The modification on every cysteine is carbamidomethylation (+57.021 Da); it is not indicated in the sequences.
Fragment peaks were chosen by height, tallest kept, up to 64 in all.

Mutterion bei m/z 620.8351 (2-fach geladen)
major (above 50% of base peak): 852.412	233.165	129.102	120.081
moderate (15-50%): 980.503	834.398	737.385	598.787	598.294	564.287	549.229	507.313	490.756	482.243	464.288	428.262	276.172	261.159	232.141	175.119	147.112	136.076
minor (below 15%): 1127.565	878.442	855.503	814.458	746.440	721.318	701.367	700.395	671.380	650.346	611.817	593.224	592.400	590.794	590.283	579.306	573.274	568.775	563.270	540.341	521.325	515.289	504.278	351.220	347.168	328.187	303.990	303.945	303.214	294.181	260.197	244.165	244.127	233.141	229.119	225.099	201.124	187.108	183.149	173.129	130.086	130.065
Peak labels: 120.08 [imm(F)], 129.10 [y1-H2O], 130.09 [y1-NH3], 147.11 [y1], 233.17 [a2], 244.13 [internal KD], 260.20 [y2], 261.16 [b2], 276.17 [internal FK], 464.29 [y4], 482.24 [y9-NH3^2], 490.76 [y9^2], 504.28 [b4], 564.29 [y10^2], 579.31 [y5], 611.82 [parent-H2O^2], 650.35 [y6], 737.39 [y7], 834.40 [b8], 852.41 [y8], 980.50 [y9], 1127.57 [y10]
Plausible peptides:
#1 LFKDSADGFLK | 99%
Molecular formula: C58H89N13O17 | Matched intensity: 59% | Source protein: Serotransferrin (TF, Q29443) | Measured neutral mass: 1239.656 Da | Cleavage: one end was not made by the enzyme | Order taken from the database: none

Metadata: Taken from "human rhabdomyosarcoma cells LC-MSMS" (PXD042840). The analysed material came from Homo sapiens. Experimental condition: strain: RD cell line; EV-A71 strain H; material: cells; medium: DMEM with 2% FBS; treatment: EV-A71 infection + Pien Tze Huang; dose: 20 µg/mL Pien Tze Huang; MOI 0.01; time: 24 h. Enzyme used for proteolysis: trypsin. The instrument was Q Exactive HF, and the fragmentation method was HCD.